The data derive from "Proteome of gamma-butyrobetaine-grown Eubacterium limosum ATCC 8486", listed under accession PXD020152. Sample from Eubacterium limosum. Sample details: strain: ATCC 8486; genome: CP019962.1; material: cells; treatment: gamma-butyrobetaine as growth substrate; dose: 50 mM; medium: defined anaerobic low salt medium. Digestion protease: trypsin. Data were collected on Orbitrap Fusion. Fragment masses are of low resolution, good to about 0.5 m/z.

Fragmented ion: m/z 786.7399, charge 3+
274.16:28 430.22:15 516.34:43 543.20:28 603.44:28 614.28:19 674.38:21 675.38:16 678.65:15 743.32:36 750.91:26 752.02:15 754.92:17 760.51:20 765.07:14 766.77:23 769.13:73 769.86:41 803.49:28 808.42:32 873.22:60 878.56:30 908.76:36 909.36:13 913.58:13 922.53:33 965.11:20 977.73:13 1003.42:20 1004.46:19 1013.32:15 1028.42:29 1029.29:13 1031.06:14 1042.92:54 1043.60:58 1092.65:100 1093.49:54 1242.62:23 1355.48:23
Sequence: SNEVLAEN[+0.9840]GIDVISIEASELVR
Est. probability: 95%
Formula: C100H168N26O39 | Calculated mass: 2357.1962 Da | Precursor error: +0.7 ppm | Matched intensity: 63% | Cleavages seen: 14 of 21 | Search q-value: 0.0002 | From protein: Arginine deiminase (arcA, A0AAC9W1L8) | Location: 372-393 | Species: Eubacterium limosum | Observed mass: 2357.198 Da | Stretches of unproven order: S1-V4, G9-I10, D11-V12, S14-I15, E19-L20
Ions assigned: 1092.65 is b21 2+; 873.22 is y16 2+; 1042.92 is b20 2+; 516.34 is y4; 743.32 is b7; 908.76 is y17 2+; 808.42 is y15 2+; 878.56 is b17 2+; 1028.42 is b10; 543.20 is b5; 603.44 is y5; 274.16 is y2; 803.49 is y7; 750.91 is y14 2+; 1242.62 is b12; 1355.48 is b13; 674.38 is y6; 965.11 is y18 2+; 1003.42 is y9; 614.28 is b6; 430.22 is b4; 678.65 is b13 2+; 1029.29 is b10 M+1; 977.73 is b19-H2O 2+